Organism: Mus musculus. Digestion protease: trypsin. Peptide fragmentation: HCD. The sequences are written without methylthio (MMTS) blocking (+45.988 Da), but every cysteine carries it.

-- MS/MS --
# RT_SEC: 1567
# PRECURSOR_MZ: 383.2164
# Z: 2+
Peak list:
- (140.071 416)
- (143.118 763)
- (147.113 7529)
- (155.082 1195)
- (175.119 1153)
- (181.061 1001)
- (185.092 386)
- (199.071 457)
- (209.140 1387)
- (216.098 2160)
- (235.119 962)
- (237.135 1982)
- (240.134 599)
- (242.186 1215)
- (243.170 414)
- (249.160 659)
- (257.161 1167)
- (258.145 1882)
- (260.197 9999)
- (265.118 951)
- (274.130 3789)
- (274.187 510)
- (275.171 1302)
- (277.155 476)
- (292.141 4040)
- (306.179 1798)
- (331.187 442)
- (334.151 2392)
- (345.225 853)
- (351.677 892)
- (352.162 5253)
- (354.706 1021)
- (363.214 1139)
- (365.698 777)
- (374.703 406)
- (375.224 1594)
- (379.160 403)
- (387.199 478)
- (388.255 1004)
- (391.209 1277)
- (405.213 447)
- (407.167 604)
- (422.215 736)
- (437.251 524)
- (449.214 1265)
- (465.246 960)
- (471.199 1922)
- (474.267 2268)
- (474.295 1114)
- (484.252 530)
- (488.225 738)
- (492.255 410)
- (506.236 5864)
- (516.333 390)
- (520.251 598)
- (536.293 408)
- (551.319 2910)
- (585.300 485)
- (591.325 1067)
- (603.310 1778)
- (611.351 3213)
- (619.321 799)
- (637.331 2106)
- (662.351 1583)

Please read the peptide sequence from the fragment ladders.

The neutral mass of the precursor (m/z 383.2164, 2+) is 764.418 Da.

y ions: C-terminus first, starting mass water plus a proton (19.018):
y1 147.113: +128.095 = K
y2 260.197: +113.084 = L/I
y3 375.224: +115.027 = D
y4 474.295: +99.071 = V
y5 611.351: +137.056 = H
Interval from the last y ion to the full peptide (MH+): 154.07 = possibly G + P

b series | from N-terminus | start H+ (1.007):
b2 155.082: +154.075 = possibly G + P
b3 292.141: +137.059 = H
b4 391.209: +99.068 = V
b5 506.236: +115.027 = D
b6 619.321: +113.085 = L/I
What is left from the last b ion to MH+ less water: 128.09 = K

These steps get as far as [gap 154.075]HVDLK, leaving the gaps open. Read L as L or I.

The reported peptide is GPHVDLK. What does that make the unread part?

The gap of 154.075 is GP, calculated 154.074.
Total: 764.418 Da calculated, 764.418 Da from the precursor.

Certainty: 99%
Identified fragments: y1 at 147.113; b2 at 155.082; int. HV-CO at 209.140; int. PH at 235.119; int. HV at 237.135; y2-H2O at 242.186; y2-NH3 at 243.170; y2 at 260.197; b3-H2O at 274.130; b3 at 292.141; y5^2 at 306.179; int. HVD at 352.162; y6^2 at 354.706; a4 at 363.214; precursor-NH3^2 at 374.703; y3 at 375.224; b4 at 391.209; int. PHVD at 449.214; int. HVDL at 465.246; y4 at 474.295; b5-H2O at 488.225; b5 at 506.236; a6 at 591.325; y5 at 611.351; b6 at 619.321